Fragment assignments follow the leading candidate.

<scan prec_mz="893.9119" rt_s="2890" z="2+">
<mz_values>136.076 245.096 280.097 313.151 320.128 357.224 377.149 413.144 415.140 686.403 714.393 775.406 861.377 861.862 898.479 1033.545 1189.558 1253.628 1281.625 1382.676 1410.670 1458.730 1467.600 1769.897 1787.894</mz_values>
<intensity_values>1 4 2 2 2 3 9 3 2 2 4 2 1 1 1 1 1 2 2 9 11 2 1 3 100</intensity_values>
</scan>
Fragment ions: imm(Y) at 136.076, y3 at 280.097, y4-64 at 313.151, b3 at 357.224, y4 at 377.149, a6 at 686.403, b6 at 714.393, b8 at 898.479, a11 at 1253.628, b11 at 1281.625, a12 at 1382.676, b12 at 1410.670
Peptide call: SIRPPYPSYGYEPM(+15.99)GG
Posterior probability: 90%
Alternatives: nothing close
Modified residues: oxidation on M14
Elemental formula: C81H115N19O25S
Calculated monoisotopic mass: 1785.8032 Da
Precursor mass error: +3.4 ppm
Cleavages seen: 6 of 15
From protein: Amelogenin, X isoform (AMELX, Q99217)
Species: Homo sapiens

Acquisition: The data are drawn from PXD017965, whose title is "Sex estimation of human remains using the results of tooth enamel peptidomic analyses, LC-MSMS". The sample under study is from Homo sapiens. Sample conditions: material: tooth enamel (archaeological remains). The peptides were measured without protease digestion. These spectra were measured on Q Exactive.